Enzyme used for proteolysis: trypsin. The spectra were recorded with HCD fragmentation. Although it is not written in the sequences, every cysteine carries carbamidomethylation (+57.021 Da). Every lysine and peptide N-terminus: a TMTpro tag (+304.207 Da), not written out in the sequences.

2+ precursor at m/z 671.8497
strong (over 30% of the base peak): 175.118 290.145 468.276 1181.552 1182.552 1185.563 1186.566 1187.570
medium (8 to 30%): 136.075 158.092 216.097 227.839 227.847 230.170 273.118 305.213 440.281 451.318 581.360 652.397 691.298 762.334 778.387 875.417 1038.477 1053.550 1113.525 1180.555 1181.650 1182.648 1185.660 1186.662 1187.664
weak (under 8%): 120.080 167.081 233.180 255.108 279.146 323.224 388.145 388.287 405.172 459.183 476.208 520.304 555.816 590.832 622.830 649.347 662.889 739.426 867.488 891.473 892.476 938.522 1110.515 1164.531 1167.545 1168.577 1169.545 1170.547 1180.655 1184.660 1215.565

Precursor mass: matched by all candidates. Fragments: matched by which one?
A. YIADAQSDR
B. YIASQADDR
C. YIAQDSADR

It is B, YIASQADDR. The b and y ions that match come to 10 for A, 15 for B and 10 for C.

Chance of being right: 99%
Fragment annotation:
* 290.145 = y2
* 175.118 = y1
* 468.276 = b1
* 652.397 = b3
* 1053.550 = b7
* 581.360 = b2
* 158.092 = y1-NH3
* 875.417 = y8
* 305.213 = cleaved tag
* 273.118 = y2-NH3
* 762.334 = y7
* 136.075 = imm Y
* 440.281 = a1
* 691.298 = y6
* 216.097 = SQ internal
* 739.426 = b4
* 867.488 = b5
* 1168.577 = b8
* 476.208 = y4
* 388.145 = y3-NH3
* 405.172 = y3
* 459.183 = y4-NH3
* 938.522 = b6